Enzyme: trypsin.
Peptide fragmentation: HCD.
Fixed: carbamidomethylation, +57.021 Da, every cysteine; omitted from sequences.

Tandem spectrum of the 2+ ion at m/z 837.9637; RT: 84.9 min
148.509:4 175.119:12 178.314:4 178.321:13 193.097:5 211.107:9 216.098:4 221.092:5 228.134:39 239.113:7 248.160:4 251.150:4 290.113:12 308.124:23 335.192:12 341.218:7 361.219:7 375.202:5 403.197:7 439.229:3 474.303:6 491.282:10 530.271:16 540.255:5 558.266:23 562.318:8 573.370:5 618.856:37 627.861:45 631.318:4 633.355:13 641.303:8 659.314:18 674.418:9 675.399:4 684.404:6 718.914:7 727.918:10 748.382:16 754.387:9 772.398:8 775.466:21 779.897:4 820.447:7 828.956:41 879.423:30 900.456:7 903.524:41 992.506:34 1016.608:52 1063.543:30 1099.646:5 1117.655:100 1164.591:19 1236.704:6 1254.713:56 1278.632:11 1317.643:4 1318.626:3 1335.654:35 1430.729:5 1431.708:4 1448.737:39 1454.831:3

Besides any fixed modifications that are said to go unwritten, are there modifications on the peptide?
Nope.

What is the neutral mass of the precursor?
Using (m/z − 1.00728) × 2, the mass is 1673.913 Da.

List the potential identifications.
GYSIHTLQTTVLSVR
Confidence in the match: 99%

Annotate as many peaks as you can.
175.119 -> y(1)+, 193.097 -> a(2)+, 221.092 -> b(2)+, 239.113 -> internal HT, 251.150 -> internal IH, 290.113 -> b(3)-H2O+, 308.124 -> b(3)+, 361.219 -> y(3)+, 403.197 -> b(4)-H2O+, 439.229 -> internal SIHT, 474.303 -> y(4)+, 530.271 -> a(5)+, 540.255 -> b(5)-H2O+, 558.266 -> b(5)+, 573.370 -> y(5)+, 618.856 -> y(11)-H2O++, 627.861 -> y(11)++, 631.318 -> a(6)+, 641.303 -> b(6)-H2O+, 659.314 -> b(6)+, 674.418 -> y(6)+, 675.399 -> y(12)-H2O++, 684.404 -> y(12)++, 718.914 -> y(13)-H2O++, 727.918 -> y(13)++, 754.387 -> b(7)-H2O+, 772.398 -> b(7)+, 775.466 -> y(7)+, 828.956 -> precursor-H2O++, 900.456 -> b(8)+, 903.524 -> y(8)+, 1016.608 -> y(9)+, 1099.646 -> y(10)-H2O+, 1117.655 -> y(10)+, 1236.704 -> y(11)-H2O+, 1254.713 -> y(11)+, 1454.831 -> y(13)+
Probable co-eluting peptide: VQLGNTALMDAAGVSTK, charge 2, m/z 838.44; its peaks: 228.134 -> b(2)+, 248.160 -> y(2)+, 335.192 -> y(3)+, 341.218 -> b(3)+, 491.282 -> y(5)+, 562.318 -> y(6)+, 633.355 -> y(7)+, 748.382 -> y(8)+, 879.423 -> y(9)+, 992.506 -> y(10)+, 1063.543 -> y(11)+, 1164.591 -> y(12)+, 1278.632 -> y(13)+, 1335.654 -> y(14)+, 1448.737 -> y(15)+